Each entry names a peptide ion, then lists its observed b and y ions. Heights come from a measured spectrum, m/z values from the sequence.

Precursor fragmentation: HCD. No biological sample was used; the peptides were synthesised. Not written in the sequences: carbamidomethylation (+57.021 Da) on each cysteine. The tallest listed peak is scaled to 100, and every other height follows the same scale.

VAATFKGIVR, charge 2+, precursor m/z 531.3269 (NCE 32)
171.113 93 b2
175.119 76 y1
242.150 23 b3
343.198 9 b4
360.232 18 y6^2
410.756 33 y7^2
444.293 74 y4
446.274 71 y8^2
481.793 100 y9^2
572.388 64 y5
719.456 82 y6
820.504 71 y7
891.541 84 y8
962.578 29 y9

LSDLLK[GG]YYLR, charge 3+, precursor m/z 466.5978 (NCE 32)
175.119 16 y1
201.123 19 b2
288.203 18 y2
316.150 42 b3
428.737 10 y5^2
429.234 18 b4
451.266 41 y3
485.279 9 y6^2
541.821 4 y7^2
542.318 10 b5
614.330 100 y4
642.851 3 y9^2
784.456 2 b6
856.468 42 y5
969.552 18 y6
1082.636 3 y7

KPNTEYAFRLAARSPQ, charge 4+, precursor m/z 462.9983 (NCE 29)
147.076 8 y1
226.155 13 b2
244.129 5 y2
285.648 1 b5^2
331.161 2 y3
340.198 5 b3
427.235 3 y11^3
441.246 23 b4
449.764 3 y8^2
487.262 1 y4
506.944 2 b13^3
523.299 55 y9^2
535.955 4 b14^3
554.283 3 b9^2
558.299 6 y5
558.817 100 y10^2
568.306 4 b15^3
570.288 39 b5
629.337 3 y6
640.349 89 y11^2
704.870 4 y12^2
733.352 9 b6
742.421 3 y7

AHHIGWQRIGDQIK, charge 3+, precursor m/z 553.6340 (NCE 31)
147.113 24 y1
209.103 99 b2
260.197 6 y2
346.162 22 b3
388.255 7 y3
459.246 6 b4
479.277 1 y8^2
493.757 1 b8^2
516.268 2 b5
560.304 3 y5
572.317 3 y9^2
600.828 33 y10^2
636.323 11 b11^2
657.370 46 y11^2
673.388 3 y6
700.353 17 b12^2
725.899 100 y12^2
756.895 4 b13^2
794.429 1 y13^2
829.489 1 y7
957.548 1 y8
1200.648 12 y10
1313.732 2 y11

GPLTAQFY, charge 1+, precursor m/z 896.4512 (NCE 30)
155.081 74 b2
182.081 76 y1
268.166 87 b3
329.150 71 y2
369.213 100 b4
440.250 71 b5
457.208 27 y3
568.309 47 b6
629.293 9 y5
715.377 26 b7

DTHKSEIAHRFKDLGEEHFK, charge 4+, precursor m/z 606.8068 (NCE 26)
147.113 50 y1
294.181 50 y2
430.219 25 y7^2
522.599 50 b13^3
560.283 100 y4
576.306 75 y14^3
579.301 25 b15^3
648.331 75 y16^3
691.029 100 y17^3
711.015 75 b18^3
736.715 50 y18^3
746.347 50 y6
760.038 50 b19^3
771.894 25 y12^2
783.395 50 b13^2
807.413 25 y13^2

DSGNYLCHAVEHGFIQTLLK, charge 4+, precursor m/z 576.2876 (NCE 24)
147.113 4 y1
203.066 17 b2
260.197 2 y2
374.131 2 b4
474.329 1 y4
498.281 2 y13^3
528.814 3 y9^2
537.194 2 b5
551.624 6 y14^3
589.319 12 y15^3
602.387 2 y5
643.673 21 y16^3
678.388 3 y12^2
681.688 17 y17^3
700.695 100 y18^3
715.471 3 y6
729.705 8 y19^3
746.917 4 y13^2
826.932 6 y14^2
883.475 2 y15^2
919.561 4 y8
965.006 2 y16^2

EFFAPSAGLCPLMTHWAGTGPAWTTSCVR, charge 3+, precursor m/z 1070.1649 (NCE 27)
175.119 3 y1
277.118 23 b2
424.187 27 b3
495.224 10 b4
622.298 3 y5
723.345 3 y6
750.346 1 b7
909.425 4 y7
1065.006 12 y19^2
1066.490 3 b20^2
1077.515 5 y9
1134.536 7 y10
1145.022 15 y20^2
1201.564 4 y21^2
1230.074 25 y22^2
1265.593 11 y23^2
1292.605 8 y12
1309.109 10 y24^2
1357.635 100 y25^2
1363.642 5 y13
1393.154 12 y26^2
1466.688 5 y27^2
1468.154 3 b27^2
1549.722 5 y14
1686.781 3 y15

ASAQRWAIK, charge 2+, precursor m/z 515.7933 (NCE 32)
147.113 89 y1
159.076 18 b2
260.197 30 y2
331.234 7 y3
350.680 11 b6^2
358.172 1 b4
386.198 17 b7^2
401.240 5 y6^2
436.759 23 y7^2
442.741 2 b8^2
480.275 45 y8^2
514.273 20 b5
517.313 6 y4
673.414 10 y5
700.353 20 b6
771.390 100 b7
801.473 12 y6
872.510 22 y7
884.474 69 b8
959.542 7 y8

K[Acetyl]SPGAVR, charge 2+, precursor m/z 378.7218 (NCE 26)
175.119 9 y1
250.153 26 y5^2
258.145 21 b2
345.224 5 y3
402.246 7 y4
499.299 100 y5
586.331 17 y6

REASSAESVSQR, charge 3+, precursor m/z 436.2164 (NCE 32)
175.119 35 y1
286.151 13 b2
303.178 9 y2
390.210 100 y3
444.220 7 b4
489.278 35 y4
531.252 58 b5
576.310 84 y5
602.289 63 b6
705.353 29 y6
731.332 35 b7
818.364 11 b8

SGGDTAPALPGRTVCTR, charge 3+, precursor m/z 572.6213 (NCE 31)
145.061 5 b2
202.082 4 b3
317.109 6 b4
418.157 2 b5
473.748 6 y8^2
489.194 3 b6
530.290 2 y9^2
565.809 3 y10^2
614.335 100 y11^2
649.854 26 y12^2
700.377 25 y13^2
757.891 7 y14^2
786.402 11 y15^2
814.912 3 y16^2

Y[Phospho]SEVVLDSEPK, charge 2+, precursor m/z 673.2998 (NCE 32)
147.113 5 y1
244.166 64 y2
331.069 79 b2
373.208 3 y3
460.112 26 b3
460.240 26 y4
559.180 21 b4
575.267 38 y5
658.248 5 b5
688.351 80 y6
787.420 100 y7
886.488 43 y8
1015.531 17 y9
1102.563 6 y10